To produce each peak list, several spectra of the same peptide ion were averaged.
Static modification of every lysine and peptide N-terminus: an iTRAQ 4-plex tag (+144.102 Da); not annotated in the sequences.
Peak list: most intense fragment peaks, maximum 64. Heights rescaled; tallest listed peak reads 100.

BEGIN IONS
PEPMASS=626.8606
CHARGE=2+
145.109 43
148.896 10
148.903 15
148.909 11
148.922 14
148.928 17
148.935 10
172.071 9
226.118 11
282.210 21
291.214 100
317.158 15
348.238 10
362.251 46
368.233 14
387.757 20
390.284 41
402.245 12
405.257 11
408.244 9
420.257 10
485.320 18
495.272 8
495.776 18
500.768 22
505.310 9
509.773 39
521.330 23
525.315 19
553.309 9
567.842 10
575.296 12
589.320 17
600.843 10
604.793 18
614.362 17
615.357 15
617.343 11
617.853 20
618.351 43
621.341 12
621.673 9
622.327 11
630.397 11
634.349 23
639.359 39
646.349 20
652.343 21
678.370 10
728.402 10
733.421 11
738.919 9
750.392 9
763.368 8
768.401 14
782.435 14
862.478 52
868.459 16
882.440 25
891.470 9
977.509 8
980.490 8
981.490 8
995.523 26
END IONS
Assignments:
* 291.214 = y(1)
* 362.251 = y(2)
* 525.315 = y(3)
* 639.359 = y(4)
* 768.401 = y(5)
* 882.440 = y(6)
* 995.523 = y(7)
* 485.320 = b(3)
* 614.362 = b(4)
* 728.402 = b(5)
* 891.470 = b(6)
* 621.341 = y(4)-18
* 622.327 = y(4)-17
* 750.392 = y(5)-18
* 977.509 = y(7)-18
* 617.853 = prec-18^2
* 618.351 = prec-17^2
* 145.109 = cleaved tag
Peptide call: ILNENYAK (prob. 0.99)
Modifications: only the fixed ones | Molecular formula: C51[13C]6H93N13[15N]2O16 | Calculated mass: 1251.7067 Da | Explained intensity: 40% | Bonds covered: 7 of 7 | Protein: MATH and LRR domain-containing protein PFE0570w (PFE0570w, Q8I3Z1) | Position in protein: 6454-6461

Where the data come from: Origin (species): Plasmodium falciparum. Fragment ions were generated by HCD.